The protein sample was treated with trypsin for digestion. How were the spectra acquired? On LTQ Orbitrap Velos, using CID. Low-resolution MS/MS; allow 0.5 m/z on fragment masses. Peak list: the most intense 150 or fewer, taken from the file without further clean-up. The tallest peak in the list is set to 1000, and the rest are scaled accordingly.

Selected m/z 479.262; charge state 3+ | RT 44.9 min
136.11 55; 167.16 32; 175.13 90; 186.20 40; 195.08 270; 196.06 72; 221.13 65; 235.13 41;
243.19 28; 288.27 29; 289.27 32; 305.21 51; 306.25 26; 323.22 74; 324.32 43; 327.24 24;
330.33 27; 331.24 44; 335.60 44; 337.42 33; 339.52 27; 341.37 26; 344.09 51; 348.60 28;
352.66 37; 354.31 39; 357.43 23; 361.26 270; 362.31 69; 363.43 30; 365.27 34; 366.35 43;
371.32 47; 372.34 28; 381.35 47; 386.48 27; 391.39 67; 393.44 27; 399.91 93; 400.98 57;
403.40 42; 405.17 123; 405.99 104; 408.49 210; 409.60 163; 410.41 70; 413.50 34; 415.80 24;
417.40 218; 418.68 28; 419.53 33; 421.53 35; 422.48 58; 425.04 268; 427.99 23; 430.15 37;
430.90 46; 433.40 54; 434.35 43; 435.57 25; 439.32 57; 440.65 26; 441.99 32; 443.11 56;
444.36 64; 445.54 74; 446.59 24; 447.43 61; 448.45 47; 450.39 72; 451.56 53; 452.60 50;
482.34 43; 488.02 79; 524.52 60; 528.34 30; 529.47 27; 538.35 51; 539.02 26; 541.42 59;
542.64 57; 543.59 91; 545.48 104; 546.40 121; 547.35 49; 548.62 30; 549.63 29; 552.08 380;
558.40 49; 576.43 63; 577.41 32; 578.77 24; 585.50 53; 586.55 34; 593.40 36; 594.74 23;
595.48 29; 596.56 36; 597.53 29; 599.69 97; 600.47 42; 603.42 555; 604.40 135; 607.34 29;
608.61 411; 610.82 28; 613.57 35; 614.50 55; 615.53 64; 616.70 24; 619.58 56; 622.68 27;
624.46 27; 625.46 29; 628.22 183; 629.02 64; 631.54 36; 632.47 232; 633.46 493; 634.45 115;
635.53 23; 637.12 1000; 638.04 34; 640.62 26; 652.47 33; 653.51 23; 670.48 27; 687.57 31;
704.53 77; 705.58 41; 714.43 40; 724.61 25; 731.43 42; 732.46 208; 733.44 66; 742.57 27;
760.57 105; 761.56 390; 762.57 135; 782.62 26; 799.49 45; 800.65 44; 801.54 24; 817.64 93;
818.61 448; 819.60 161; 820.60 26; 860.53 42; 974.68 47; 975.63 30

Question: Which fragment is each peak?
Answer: y1 at 175.13 | y2 at 361.26 | y4 at 603.42 | y5 at 732.46 | y6 at 860.53 | y8^2+ at 552.08 | y9^2+ at 608.61 | y10^2+ at 637.12 | y10^3+ at 425.04 | b2 at 221.13 | b5 at 576.43 | b6 at 704.53 | b7^2+ at 417.40 | b7-H2O^2+ at 408.49 | y2 iso1 at 362.31 | b5 iso1 at 577.41 | y4 iso1 at 604.40 | b6 iso1 at 705.58 | y5 iso1 at 733.44

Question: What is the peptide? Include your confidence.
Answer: YGLKNKEELWR (prob. 0.99)

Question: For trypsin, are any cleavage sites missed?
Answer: 2 found, after K4 and K6.

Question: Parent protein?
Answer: Small ribosomal subunit protein uS4 (rps4, A0A558G966), residues 32 to 42.